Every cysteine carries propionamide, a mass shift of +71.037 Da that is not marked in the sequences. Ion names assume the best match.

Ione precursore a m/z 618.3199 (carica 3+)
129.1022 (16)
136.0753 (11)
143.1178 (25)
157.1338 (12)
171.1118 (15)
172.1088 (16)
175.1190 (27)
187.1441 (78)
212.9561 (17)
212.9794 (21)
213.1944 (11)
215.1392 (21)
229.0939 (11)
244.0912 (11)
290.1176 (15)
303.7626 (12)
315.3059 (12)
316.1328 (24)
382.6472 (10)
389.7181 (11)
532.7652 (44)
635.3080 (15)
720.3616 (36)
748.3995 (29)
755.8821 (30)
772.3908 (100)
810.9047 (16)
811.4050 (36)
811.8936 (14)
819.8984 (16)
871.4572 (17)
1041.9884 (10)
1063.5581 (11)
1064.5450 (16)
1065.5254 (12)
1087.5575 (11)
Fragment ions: 175.12 y1 +R, 772.39 y7, 871.46 y8 +V, 635.31 y12(2+), 720.36 y14(2+) +GL, 755.88 y15(2+) +A, 819.90 y16(2+) +Q, 215.14 b2 +TL, 810.90 y16-H2O(2+), 811.41 y16-NH3(2+), 1063.56 b11-H2O, 1064.55 b11-NH3, 532.77 b11-NH3(2+), 187.14 a2, 143.12 internal GL-CO, 171.11 internal GL
ID: TLQAGLSSSHVPNGESLR
ID confidence: high, 90%
Next best: -
Modifications: none; Formula: C77H129N25O28; Backbone bonds with an ion: 7 of 17; Protein match: Elongator complex protein 1 (ELP1, E1BBQ3); Protein's organism: Bos taurus

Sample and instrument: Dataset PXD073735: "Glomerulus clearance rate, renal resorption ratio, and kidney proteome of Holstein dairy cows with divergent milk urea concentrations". The sample comes from Bos taurus. Experimental condition: strain: German Holstein; material: kidney cortex and medulla; medium: total mixed ration, 15% crude protein. The protein sample was treated with trypsin for digestion. Measurements were performed with Q Exactive HF as the instrument.